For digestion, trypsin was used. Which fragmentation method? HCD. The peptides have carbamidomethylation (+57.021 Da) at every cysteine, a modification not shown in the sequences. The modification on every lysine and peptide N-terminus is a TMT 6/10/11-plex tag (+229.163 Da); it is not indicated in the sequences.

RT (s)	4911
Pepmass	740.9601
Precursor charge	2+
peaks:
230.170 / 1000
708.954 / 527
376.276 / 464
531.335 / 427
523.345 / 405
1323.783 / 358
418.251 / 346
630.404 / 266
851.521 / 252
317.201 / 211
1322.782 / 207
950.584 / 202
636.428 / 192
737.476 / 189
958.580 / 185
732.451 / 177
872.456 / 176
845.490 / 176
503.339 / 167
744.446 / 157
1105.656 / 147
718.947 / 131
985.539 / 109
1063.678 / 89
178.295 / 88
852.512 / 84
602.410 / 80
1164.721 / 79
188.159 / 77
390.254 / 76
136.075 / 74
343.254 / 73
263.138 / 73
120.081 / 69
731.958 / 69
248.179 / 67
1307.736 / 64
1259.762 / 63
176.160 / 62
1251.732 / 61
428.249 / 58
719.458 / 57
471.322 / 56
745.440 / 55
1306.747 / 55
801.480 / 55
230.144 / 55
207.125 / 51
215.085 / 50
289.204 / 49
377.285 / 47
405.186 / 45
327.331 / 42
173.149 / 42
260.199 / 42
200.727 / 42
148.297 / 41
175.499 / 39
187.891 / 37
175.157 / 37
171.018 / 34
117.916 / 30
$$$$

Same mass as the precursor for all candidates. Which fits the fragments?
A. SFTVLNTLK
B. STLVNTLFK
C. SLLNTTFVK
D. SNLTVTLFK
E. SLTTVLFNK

Candidate B: STLVNTLFK.

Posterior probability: 99%
Annotated peaks: 120.081 (immonium F); 230.170 (tag ion); 289.204 (a1); 317.201 (b1); 376.276 (y1); 390.254 (a2); 418.251 (b2); 428.249 (TLVN internal); 503.339 (a3); 523.345 (y2); 531.335 (b3); 602.410 (a4); 630.404 (b4); 636.428 (y3); 731.958 (p-H2O 2+); 732.451 (p-NH3 2+); 737.476 (y4); 744.446 (b5); 845.490 (b6); 851.521 (y5); 950.584 (y6); 958.580 (b7); 1063.678 (y7); 1105.656 (b8); 1164.721 (y8)